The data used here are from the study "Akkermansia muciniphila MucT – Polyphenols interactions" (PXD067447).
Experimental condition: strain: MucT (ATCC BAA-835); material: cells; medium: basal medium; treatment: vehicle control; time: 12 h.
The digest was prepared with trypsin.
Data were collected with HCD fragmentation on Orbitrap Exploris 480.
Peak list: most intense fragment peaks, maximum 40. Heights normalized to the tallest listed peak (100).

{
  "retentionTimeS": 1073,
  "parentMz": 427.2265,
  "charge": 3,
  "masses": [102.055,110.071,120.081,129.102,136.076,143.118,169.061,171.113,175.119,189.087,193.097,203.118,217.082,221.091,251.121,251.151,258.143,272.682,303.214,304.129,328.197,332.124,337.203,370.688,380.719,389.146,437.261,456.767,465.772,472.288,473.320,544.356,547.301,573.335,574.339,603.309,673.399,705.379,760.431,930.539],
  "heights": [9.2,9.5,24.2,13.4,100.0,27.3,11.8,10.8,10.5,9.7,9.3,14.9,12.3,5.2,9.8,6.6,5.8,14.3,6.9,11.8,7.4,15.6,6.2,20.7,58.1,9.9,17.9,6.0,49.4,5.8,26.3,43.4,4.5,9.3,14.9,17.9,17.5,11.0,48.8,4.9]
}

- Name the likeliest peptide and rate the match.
  EGYGLSEAGIKR
ID confidence: near certain, 99%

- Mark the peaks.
  a1 102.055 | imm. Y 136.076 | int. GL-CO 143.118 | b2-H2O 169.061 | int. GL 171.113 | y1 175.119 | int. SE-CO 189.087 | int. GY-CO 193.097 | int. SE 217.082 | int. GY 221.091 | int. GLS 258.143 | y5 2+ 272.682 | y2 303.214 | y6-H2O 2+ 328.197 | b3-H2O 332.124 | y6 2+ 337.203 | y7 2+ 380.719 | b4-H2O 389.146 | y8 2+ 437.261 | y9-H2O 2+ 456.767 | y9 2+ 465.772 | y4 473.320 | y5 544.356 | y10 2+ 547.301 | y6 673.399 | y7 760.431 | y9 930.539